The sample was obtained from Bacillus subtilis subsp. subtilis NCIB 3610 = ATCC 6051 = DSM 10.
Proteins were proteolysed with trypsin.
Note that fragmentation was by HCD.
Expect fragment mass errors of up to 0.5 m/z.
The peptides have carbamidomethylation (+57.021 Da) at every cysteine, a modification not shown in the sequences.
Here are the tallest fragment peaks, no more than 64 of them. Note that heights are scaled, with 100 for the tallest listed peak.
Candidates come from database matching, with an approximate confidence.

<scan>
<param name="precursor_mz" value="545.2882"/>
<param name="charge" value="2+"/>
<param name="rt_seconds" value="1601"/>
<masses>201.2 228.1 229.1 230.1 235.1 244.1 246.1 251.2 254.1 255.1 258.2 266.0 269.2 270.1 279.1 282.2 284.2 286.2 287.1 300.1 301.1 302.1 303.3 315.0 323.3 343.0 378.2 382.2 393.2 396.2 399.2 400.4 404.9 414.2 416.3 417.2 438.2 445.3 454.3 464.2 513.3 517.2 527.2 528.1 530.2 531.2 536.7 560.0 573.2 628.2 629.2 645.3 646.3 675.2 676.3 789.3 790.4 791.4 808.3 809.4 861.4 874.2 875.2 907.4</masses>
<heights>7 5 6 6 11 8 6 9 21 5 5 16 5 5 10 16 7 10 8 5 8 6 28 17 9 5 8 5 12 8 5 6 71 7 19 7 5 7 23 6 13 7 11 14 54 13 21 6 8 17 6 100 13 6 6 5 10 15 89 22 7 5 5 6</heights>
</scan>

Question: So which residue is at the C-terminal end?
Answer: R, that is, arginine.

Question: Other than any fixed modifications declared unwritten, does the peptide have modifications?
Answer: Yes, specifically cyclisation to pyroglutamate on the N-terminus.

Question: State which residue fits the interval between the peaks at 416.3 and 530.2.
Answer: The gap amounts to 113.9; the matching residue is asparagine (N) at residue mass 114.0.

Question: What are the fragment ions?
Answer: y2 = 303.3, y3 = 416.3, y4 = 530.2, y4^2 = 266.0, y5 = 645.3, y5^2 = 323.3, y6 = 808.3, y6^2 = 404.9, y7 = 907.4, y7^2 = 454.3, b3 = 282.2, y2-NH3 = 286.2, y3-NH3 = 399.2, y4-NH3 = 513.3, y5-NH3 = 628.2, y6-H2O = 790.4, y6-NH3 = 791.4, a3 = 254.1, y4 M+1 = 531.2, y5-NH3 M+1 = 629.2, y5 M+1 = 646.3, y6 M+1 = 809.4

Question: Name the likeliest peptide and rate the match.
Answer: [-17.0265]-QAVYDNIKR
Est. probability: 0.99

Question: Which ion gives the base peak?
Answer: You are looking at y5 at m/z 645.3, which corresponds to the last 5 residues (DNIKR), charge 1+.

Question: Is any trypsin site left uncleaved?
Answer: Cleavage did not occur after K8; the total is 1.

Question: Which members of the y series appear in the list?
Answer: y2, y3, y4, y5, y6 and y7.

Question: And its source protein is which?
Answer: UPF0122 protein YlxM (ylxM, P37104), residues 50 to 58.